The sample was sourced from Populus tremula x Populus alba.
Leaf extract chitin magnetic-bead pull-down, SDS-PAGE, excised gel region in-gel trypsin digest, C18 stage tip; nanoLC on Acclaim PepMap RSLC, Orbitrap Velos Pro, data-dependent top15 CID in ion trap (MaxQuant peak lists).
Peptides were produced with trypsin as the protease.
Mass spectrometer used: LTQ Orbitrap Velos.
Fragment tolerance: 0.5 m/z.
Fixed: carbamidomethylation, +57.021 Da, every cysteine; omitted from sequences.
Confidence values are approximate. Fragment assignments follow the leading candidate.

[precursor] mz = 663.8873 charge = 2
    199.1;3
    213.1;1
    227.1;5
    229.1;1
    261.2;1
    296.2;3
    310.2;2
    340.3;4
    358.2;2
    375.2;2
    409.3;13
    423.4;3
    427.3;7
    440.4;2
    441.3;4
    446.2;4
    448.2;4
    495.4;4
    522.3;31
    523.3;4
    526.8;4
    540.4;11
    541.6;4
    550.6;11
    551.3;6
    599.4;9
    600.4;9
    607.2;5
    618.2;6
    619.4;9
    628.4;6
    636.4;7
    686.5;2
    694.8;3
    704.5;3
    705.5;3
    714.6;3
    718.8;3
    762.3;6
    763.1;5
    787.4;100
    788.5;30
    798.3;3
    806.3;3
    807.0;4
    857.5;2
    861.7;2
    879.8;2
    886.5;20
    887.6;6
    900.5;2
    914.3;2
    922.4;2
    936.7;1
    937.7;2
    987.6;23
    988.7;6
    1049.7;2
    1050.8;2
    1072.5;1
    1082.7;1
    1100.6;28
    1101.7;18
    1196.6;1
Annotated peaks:
* 448.2 = y3
* 787.4 = y6
* 886.5 = y7
* 987.6 = y8
* 1100.6 = y9
* 227.1 = b2
* 340.3 = b3
* 441.3 = b4
* 540.4 = b5
* 423.4 = b4-18
* 522.3 = b5-18
* 619.4 = b6-18
* 199.1 = a2
* 523.3 = b5-18 iso1
* 788.5 = y6 iso1
* 887.6 = y7 iso1
* 988.7 = y8 iso1
* 1101.7 = y9 iso1
Suggested sequence: LIITVPELWDK, high
Formula: C64H103N13O17; Error: +0.4 ppm; Cleavages seen: 5 of 10; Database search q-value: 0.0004; Neutral mass: 1325.760 Da